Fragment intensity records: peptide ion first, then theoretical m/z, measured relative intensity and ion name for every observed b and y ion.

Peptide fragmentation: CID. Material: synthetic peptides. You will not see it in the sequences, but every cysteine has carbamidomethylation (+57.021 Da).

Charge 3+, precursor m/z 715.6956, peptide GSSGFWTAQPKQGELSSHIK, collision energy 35
BEGIN PEAKS
232.093[0.01] b3+
260.197[0.01] y2+
286.164[0.01] y5++
289.114[0.01] b4+
342.706[0.01] y6++
397.256[0.01] y3+
407.227[0.01] y7++
436.183[0.05] b5+
484.288[0.02] y4+
499.767[0.01] y9++
563.814[0.02] y10++
571.320[0.05] y5+
574.280[0.01] b11++
612.341[0.35] y11++
622.262[0.06] b6+
666.820[0.03] b13++
676.370[0.10] y12++
684.404[0.06] y6+
711.889[0.01] y13++
723.310[0.01] b7+
731.341[0.01] b14++
762.412[0.46] y14++
787.884[0.01] b15++
794.347[0.03] b8+
813.446[0.02] y7+
831.400[0.01] b16++
855.452[1.00] y15++
870.468[0.06] y8+
874.916[0.01] b17++
922.405[0.08] b9+
943.445[0.02] b18++
957.497[0.22] y17++
998.527[0.03] y9+
999.987[0.04] b19++
1001.013[0.11] y18++
1019.458[0.01] b10+
1044.529[0.01] y19++
1126.621[0.01] y10+
1147.553[0.01] b11+
1223.674[0.02] y11+
1275.612[0.01] b12+
1332.633[0.01] b13+
END PEAKS

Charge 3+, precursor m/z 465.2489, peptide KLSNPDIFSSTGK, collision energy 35
BEGIN PEAKS
147.113[0.01] y1+
165.113[0.01] b3++
204.134[0.01] y2+
222.134[0.01] b4++
240.127[0.03] y5++
242.186[0.02] b2+
270.661[0.03] b5++
305.182[0.05] y3+
313.661[0.25] y6++
328.174[0.28] b6++
329.218[0.04] b3+
384.716[0.78] b7++
392.214[0.15] y4+
427.716[0.02] y8++
443.261[0.20] b4+
458.250[0.21] b8++
476.243[0.11] y9++
479.246[0.63] y5+
501.766[0.06] b9++
533.264[0.01] y10++
540.314[0.01] b5+
545.282[0.02] b10++
576.780[0.01] y11++
595.806[0.03] b11++
626.314[1.00] y6+
633.322[0.01] y12++
655.341[0.59] b6+
739.398[0.17] y7+
768.425[0.24] b7+
854.425[0.01] y8+
915.493[0.01] b8+
951.478[0.01] y9+
1002.525[0.01] b9+
END PEAKS

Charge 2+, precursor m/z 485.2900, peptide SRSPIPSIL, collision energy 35
BEGIN PEAKS
244.140[0.01] b2+
245.186[0.03] y2+
271.158[0.01] b5++
319.685[0.01] b6++
331.172[0.01] b3+
332.218[0.01] y3+
363.201[0.02] b7++
419.743[1.00] b8++
429.271[0.60] y4+
541.309[0.65] b5+
542.355[0.17] y5+
638.362[0.01] b6+
639.408[0.01] y6+
725.394[0.07] b7+
726.440[0.03] y7+
838.478[0.10] b8+
882.541[0.01] y8+
END PEAKS

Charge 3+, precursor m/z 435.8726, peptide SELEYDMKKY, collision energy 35
BEGIN PEAKS
182.081[0.01] y1+
217.082[0.11] b2+
285.159[0.08] y4++
310.176[0.01] y2+
330.166[0.01] b3+
342.673[0.01] y5++
424.205[0.04] y6++
438.271[0.01] y3+
459.209[0.01] b4+
488.726[0.06] y7++
498.721[0.01] b8++
545.268[1.00] y8++
562.768[0.01] b9++
569.312[0.01] y4+
609.789[0.02] y9++
622.272[0.01] b5+
684.339[0.01] y5+
737.299[0.01] b6+
847.402[0.01] y6+
976.444[0.01] y7+
996.434[0.01] b8+
END PEAKS

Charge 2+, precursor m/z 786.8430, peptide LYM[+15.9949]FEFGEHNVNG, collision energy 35
BEGIN PEAKS
277.155[0.02] b2+
289.151[0.01] y3+
403.194[0.02] y4+
424.190[0.14] b3+
437.196[0.01] y8++
540.253[0.12] y5+
571.258[0.07] b4+
575.252[0.01] y10++
642.771[0.21] b10++
648.769[0.12] y11++
669.295[0.18] y6+
692.306[0.71] b11++
700.301[0.21] b5+
726.317[0.35] y7+
730.301[0.15] y12++
749.327[1.00] b12++
847.370[0.21] b6+
873.385[0.32] y8+
904.391[0.05] b7+
1002.428[0.12] y9+
1033.434[0.10] b8+
1149.496[0.22] y10+
1170.492[0.07] b9+
1284.535[0.06] b10+
1296.531[0.08] y11+
1383.604[0.42] b11+
1459.595[0.01] y12+
END PEAKS

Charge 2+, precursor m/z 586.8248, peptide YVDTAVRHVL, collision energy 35
BEGIN PEAKS
231.170[0.05] y2+
263.139[0.13] b2+
312.203[0.01] y5++
347.722[0.01] y6++
368.229[0.05] y3+
378.166[0.12] b3+
398.245[0.12] y7++
403.214[0.01] b7++
455.759[0.38] y8++
471.743[0.76] b8++
479.214[0.04] b4+
505.293[0.12] y9++
521.277[1.00] b9++
524.330[0.24] y4+
550.251[0.08] b5+
623.399[0.31] y5+
649.319[0.03] b6+
694.436[0.20] y6+
795.484[0.24] y7+
805.420[0.15] b7+
910.510[0.63] y8+
942.479[0.35] b8+
1009.579[0.02] y9+
1041.548[0.01] b9+
END PEAKS

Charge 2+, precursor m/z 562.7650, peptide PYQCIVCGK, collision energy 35
BEGIN PEAKS
204.134[0.06] y2+
261.123[0.27] b2+
288.662[0.01] y5++
364.165[0.37] y3+
368.678[0.01] y6++
389.182[0.31] b3+
432.707[0.07] y7++
463.233[0.30] y4+
514.239[0.12] y8++
549.213[0.08] b4+
576.317[0.12] y5+
662.297[0.14] b5+
736.348[0.69] y6+
761.365[0.22] b6+
864.407[1.00] y7+
921.396[0.10] b7+
978.417[0.02] b8+
1027.470[0.22] y8+
END PEAKS

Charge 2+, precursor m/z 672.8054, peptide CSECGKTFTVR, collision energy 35
BEGIN PEAKS
248.070[0.06] b2+
274.187[0.05] y2+
312.179[0.07] y5++
375.235[0.13] y3+
376.227[0.08] y6++
377.113[0.19] b3+
404.737[0.04] y7++
412.157[0.08] b7++
484.753[0.19] y8++
522.303[0.32] y4+
537.143[0.11] b4+
549.274[0.22] y9++
592.790[0.39] y10++
594.165[0.14] b5+
623.351[0.94] y5+
722.260[0.08] b6+
751.446[0.15] y6+
808.468[0.51] y7+
823.307[0.10] b7+
968.498[0.45] y8+
970.376[0.08] b8+
1071.423[0.04] b9+
1097.541[0.18] y9+
1170.492[1.00] b10+
1184.573[0.01] y10+
END PEAKS

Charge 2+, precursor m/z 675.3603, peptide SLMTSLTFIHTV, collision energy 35
BEGIN PEAKS
201.123[0.03] b2+
219.134[0.06] y2+
332.164[0.04] b3+
356.193[0.40] y3+
359.200[0.01] y6++
433.212[0.12] b4+
459.258[0.02] y8++
469.277[0.26] y4+
520.244[0.07] b5+
566.297[0.18] b10++
575.302[0.42] y10++
616.345[1.00] y5+
633.328[0.28] b6+
717.393[0.65] y6+
734.375[0.36] b7+
830.477[0.29] y7+
881.444[0.13] b8+
917.509[0.28] y8+
994.528[0.36] b9+
1018.557[0.35] y9+
1131.587[0.28] b10+
1149.597[0.16] y10+
1232.634[0.03] b11+
END PEAKS